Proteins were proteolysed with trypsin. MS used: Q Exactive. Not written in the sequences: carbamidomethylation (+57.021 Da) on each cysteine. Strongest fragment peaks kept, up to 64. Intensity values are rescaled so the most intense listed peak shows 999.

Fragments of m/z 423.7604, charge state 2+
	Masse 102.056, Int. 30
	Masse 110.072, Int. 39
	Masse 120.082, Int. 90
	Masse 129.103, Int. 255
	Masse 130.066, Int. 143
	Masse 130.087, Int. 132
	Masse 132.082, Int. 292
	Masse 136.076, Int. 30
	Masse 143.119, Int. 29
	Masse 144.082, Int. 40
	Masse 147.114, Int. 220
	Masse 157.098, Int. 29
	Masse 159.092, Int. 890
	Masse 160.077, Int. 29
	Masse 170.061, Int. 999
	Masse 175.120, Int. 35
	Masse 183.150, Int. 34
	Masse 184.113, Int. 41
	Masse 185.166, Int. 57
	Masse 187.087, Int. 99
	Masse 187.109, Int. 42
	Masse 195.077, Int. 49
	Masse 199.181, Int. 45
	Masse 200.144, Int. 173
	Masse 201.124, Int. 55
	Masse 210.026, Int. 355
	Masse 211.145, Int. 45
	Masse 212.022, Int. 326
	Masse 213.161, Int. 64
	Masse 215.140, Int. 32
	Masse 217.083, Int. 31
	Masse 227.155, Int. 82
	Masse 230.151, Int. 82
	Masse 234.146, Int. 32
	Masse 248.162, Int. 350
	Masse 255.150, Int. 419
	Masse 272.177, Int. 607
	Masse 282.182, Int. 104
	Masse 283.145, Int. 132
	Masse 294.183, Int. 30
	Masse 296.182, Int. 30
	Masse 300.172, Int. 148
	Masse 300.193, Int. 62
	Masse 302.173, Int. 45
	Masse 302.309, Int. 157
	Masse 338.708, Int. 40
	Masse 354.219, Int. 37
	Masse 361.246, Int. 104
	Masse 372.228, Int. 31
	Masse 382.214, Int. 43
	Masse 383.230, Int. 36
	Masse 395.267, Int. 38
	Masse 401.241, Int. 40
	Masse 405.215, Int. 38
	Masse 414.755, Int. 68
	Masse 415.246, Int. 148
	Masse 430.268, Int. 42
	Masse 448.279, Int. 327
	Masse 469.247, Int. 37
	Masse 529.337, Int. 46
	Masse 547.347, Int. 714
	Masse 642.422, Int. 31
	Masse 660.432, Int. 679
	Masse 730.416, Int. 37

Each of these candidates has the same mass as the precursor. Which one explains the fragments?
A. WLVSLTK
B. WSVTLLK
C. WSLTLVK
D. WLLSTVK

Select A (WLVSLTK). Compare the matched b and y ions: 7 for A, 2 for B, 2 for C and 4 for D.

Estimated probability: 99%
Annotation: y1 147.114; y2 248.162; y3 361.246; y4 448.279; y5 547.347; y6 660.432; b2 300.172; y1-H2O 129.103; y1-NH3 130.087; y2-H2O 230.151; y4-H2O 430.268; y5-H2O 529.337; y6-H2O 642.422; a2 272.177; precursor-H2O++ 414.755; precursor-NH3++ 415.246; internal LV-CO 185.166; internal VS 187.109; internal SL 201.124; internal LV 213.161; internal LT 215.140; internal LVS-H2O 282.182; internal LVS 300.193; internal SLT 302.173; internal VSLT 401.241; W immonium 159.092